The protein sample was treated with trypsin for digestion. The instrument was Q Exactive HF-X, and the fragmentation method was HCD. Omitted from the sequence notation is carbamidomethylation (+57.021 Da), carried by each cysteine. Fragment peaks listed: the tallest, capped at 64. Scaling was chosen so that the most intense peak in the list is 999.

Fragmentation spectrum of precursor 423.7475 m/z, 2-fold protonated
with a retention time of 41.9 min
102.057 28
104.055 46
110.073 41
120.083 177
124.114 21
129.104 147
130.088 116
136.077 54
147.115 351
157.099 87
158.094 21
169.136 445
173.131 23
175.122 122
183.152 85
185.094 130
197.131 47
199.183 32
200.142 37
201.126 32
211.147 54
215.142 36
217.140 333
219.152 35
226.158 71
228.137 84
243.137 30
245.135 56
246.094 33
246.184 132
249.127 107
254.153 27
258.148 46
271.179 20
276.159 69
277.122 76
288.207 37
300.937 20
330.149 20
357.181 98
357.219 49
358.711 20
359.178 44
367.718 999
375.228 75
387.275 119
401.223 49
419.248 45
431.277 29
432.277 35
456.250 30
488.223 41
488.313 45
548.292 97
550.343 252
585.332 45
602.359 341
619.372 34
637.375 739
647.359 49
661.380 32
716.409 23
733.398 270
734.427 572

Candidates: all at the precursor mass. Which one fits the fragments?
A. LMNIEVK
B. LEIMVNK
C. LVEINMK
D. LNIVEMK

A = LMNIEVK. For the b and y ions, the match counts are 8 for A, 3 for B, 2 for C and 3 for D.

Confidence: 99%
Annotation: y1 147.115; y2 246.184; y3 375.228; y4 488.313; y5 602.359; y6 733.398; b2 245.135; b3 359.178; y1-H2O 129.104; y1-NH3 130.088; y3-H2O 357.219; y5-NH3 585.332; a2 217.140; int(NIE) 357.181; int(NIEV) 456.250; int(MNIE) 488.223; E immonium 102.057; M immonium 104.055
Probably co-isolated: IPSYVLR/2 at m/z 424.26, with y1 175.122; b2 211.147; y2 288.207; y3 387.275; y4 550.343; y5 637.375; y6 734.427